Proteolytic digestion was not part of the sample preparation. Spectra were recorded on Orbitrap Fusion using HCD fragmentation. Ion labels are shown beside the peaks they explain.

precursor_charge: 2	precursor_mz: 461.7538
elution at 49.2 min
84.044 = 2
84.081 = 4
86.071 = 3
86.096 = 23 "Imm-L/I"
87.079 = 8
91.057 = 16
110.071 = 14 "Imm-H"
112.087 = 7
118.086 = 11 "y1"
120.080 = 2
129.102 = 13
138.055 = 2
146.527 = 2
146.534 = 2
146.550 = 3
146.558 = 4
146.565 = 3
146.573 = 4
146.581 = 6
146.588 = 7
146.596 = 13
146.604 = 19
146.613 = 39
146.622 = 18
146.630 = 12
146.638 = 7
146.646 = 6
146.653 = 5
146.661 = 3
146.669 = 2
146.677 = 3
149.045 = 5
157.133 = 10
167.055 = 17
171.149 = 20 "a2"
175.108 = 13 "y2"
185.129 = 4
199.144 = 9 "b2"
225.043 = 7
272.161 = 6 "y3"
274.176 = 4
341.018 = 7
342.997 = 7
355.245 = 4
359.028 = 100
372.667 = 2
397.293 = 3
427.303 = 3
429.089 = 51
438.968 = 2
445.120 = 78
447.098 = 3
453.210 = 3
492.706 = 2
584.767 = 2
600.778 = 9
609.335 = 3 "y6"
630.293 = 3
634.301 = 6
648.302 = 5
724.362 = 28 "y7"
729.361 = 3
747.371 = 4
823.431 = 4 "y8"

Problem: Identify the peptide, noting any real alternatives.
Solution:
- VVDLSHPGV | 99%

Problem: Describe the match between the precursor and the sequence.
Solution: Since the calculated m/z is 461.7533, the error works out to +1.2 ppm.

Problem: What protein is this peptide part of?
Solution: UDP-glucose 6-dehydrogenase (UGDH, O60701), residues 377 to 385.

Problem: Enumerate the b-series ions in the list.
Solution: b2.

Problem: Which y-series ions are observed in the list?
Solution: y1, y2, y3, y6, y7 and y8.